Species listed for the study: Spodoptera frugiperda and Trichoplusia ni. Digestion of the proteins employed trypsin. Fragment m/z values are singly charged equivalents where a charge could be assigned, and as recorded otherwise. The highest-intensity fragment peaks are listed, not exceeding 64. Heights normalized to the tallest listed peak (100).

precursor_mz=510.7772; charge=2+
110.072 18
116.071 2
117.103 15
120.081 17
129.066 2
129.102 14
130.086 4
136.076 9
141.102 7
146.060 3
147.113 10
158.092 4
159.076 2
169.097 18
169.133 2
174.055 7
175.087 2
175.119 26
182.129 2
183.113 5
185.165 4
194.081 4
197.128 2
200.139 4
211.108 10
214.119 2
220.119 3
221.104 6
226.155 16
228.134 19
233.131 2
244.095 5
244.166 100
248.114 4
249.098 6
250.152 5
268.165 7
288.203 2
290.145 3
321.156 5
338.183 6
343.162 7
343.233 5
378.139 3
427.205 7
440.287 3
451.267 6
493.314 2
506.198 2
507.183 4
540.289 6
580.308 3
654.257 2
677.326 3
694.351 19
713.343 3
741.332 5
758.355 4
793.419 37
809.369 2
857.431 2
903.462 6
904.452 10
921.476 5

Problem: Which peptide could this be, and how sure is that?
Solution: VQVNEIYR
Chance of being right: 0.99

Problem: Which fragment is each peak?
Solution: 136.076 -> Imm-Y; 158.092 -> y1-NH3; 175.119 -> y1; 200.139 -> a2; 211.108 -> b2-NH3; 228.134 -> b2; 321.156 -> y2-NH3; 338.183 -> y2; 343.162 -> int VNE; 451.267 -> y3; 580.308 -> y4; 677.326 -> y5-NH3; 694.351 -> y5; 793.419 -> y6; 903.462 -> y7-H2O; 904.452 -> y7-NH3; 921.476 -> y7